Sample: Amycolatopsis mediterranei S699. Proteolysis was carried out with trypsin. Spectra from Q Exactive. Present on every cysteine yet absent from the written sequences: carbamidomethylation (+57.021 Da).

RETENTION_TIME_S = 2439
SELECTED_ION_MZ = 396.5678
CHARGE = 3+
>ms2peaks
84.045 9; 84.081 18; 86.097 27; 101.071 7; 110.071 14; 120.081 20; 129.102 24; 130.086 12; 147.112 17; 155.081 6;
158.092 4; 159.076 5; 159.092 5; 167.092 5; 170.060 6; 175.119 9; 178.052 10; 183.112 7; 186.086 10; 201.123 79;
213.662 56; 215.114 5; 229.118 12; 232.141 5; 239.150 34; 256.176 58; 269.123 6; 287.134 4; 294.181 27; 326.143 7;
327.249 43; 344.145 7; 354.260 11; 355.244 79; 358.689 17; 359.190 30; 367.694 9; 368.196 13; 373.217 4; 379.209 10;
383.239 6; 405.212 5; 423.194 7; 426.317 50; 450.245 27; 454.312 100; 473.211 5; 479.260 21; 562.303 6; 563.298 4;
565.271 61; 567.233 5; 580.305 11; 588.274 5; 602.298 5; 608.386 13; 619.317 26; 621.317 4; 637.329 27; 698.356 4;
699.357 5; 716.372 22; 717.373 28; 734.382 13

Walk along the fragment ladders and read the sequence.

The precursor at m/z 396.5678, charge 3+, has a neutral mass of 1186.682 Da.

Reading the y ions from the C-terminus, with water plus a proton (19.018) as the start:
y1 147.112: +128.094 = K
y2 294.181: +147.069 = F
y4 479.260: +185.079 = a mass that would fit A + N, or G + Q
y5 580.305: +101.045 = T
y6 637.329: +57.024 = G
y7 734.382: +97.053 = P
Taking the last y ion from MH+ leaves 453.31 = residues left unassigned

The b ions, taken from the N-terminus, build up from a proton (1.007):
b2 256.176: +255.169 = a mass that would fit R + V
b3 355.244: +99.068 = V
b4 454.312: +99.068 = V
b6 608.386: +154.074 = a mass that would fit G + P

What the steps support is [255.169 Da]VVPGT[185.079 Da]FK; they leave the rest open.

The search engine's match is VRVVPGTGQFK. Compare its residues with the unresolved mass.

The gap of 255.169 is VR, calculated 255.170.
The gap of 185.079 is GQ, calculated 185.080.
The peptide's calculated mass is 1186.682 Da.

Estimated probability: 99%
Fragment assignments:
immonium Q-17	84.045
immonium K-17	84.081
immonium Q	101.071
b2-17(2+)	120.081
y1-18	129.102
y1-17	130.086
y1	147.112
internal-PG	155.081
internal-GQ-28	158.092
internal-GT	159.076
internal-GQ	186.086
b2-17	239.150
b2	256.176
internal-TGQ-18	269.123
internal-TGQ	287.134
y2	294.181
a3	327.249
b3	355.244
y7-18(2+)	358.689
y7(2+)	367.694
y3-17	405.212
a4	426.317
b4	454.312
y4	479.260
y5	580.305
internal-PGTGQF	588.274
b6	608.386
y6-18	619.317
y6	637.329
y7-18	716.372
y7	734.382